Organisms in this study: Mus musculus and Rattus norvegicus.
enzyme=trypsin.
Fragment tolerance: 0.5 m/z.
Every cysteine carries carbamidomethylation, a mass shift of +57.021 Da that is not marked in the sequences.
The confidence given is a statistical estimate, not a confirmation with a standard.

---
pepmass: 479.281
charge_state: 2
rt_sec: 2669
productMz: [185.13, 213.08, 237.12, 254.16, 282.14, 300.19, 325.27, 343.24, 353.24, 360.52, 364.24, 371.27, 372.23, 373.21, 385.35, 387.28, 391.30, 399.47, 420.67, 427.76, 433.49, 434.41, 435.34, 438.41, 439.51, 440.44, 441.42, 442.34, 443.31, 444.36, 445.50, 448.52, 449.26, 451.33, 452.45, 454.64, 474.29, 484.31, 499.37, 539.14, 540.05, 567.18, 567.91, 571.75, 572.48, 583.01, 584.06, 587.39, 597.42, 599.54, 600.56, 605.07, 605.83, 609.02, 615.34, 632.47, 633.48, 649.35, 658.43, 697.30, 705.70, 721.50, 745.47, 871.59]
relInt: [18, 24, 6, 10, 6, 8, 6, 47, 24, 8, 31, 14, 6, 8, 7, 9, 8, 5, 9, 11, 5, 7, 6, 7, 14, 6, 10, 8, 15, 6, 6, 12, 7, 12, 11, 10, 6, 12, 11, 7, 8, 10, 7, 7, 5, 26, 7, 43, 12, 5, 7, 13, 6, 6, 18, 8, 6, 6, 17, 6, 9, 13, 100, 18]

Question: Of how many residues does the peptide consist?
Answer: The peptide has 9 residues.

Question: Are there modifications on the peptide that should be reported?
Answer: Modifications to report: none.

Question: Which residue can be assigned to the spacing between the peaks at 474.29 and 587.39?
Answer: The residue matching the gap of 113.10 is leucine or isoleucine (L/I), residue mass 113.08.

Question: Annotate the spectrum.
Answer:
343.24,y(3) +PAR
474.29,y(4) +M
587.39,y(5) +L
658.43,y(6) +A
745.47,y(7) +S
373.21,y(7)²⁺
213.08,b(2) +VL
300.19,b(3) +S
371.27,b(4) +A
484.31,b(5) +L
615.34,b(6) +M
325.27,y(3)-H2O
364.24,y(7)-H2O²⁺
282.14,b(3)-H2O
353.24,b(4)-H2O
597.42,b(6)-H2O
185.13,a(2)

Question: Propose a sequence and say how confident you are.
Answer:
1. VLSALMPAR (prob. 99%)

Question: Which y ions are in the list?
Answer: y3, y4, y5, y6 and y7.

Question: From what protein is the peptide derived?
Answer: 1-acyl-sn-glycerol-3-phosphate acyltransferase epsilon (Agpat5, Q9D1E8, Mus musculus), residues 37 to 45.